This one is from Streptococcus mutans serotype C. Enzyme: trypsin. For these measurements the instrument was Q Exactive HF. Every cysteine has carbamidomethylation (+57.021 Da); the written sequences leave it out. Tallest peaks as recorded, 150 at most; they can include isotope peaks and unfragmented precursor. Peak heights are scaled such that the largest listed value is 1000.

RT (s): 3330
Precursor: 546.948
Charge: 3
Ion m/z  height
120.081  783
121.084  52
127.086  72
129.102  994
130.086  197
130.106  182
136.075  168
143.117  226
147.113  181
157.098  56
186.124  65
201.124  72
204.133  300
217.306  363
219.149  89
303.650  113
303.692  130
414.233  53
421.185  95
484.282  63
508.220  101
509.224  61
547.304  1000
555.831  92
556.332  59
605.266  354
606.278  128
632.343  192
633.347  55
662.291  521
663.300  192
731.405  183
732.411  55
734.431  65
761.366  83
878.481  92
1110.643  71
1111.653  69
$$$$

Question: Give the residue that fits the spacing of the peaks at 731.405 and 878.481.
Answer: The distance between the peaks is 147.076, which fits the residue mass of phenylalanine (F), 147.068.

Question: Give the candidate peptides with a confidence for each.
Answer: NKEFIVFVGPSGCGK
P(correct): 0.99

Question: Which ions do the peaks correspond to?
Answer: 147.113 -> y1, 204.133 -> y2, 421.185 -> y4, 508.220 -> y5, 605.266 -> y6, 662.291 -> y7, 761.366 -> y8, 632.343 -> b5, 731.405 -> b6, 878.481 -> b7, 129.102 -> y1-H2O, 130.086 -> y1-NH3, 186.124 -> y2-H2O, 157.098 -> int VG, 120.081 -> Imm-F, 121.084 -> Imm-F+i, 130.106 -> y1-H2O+i, 509.224 -> y5+i, 633.347 -> b5+i, 663.300 -> y7+i, 732.411 -> b6+i

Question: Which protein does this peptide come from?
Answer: Multiple sugar-binding transport ATP-binding protein MsmK (msmK, Q00752), residues 30 to 44.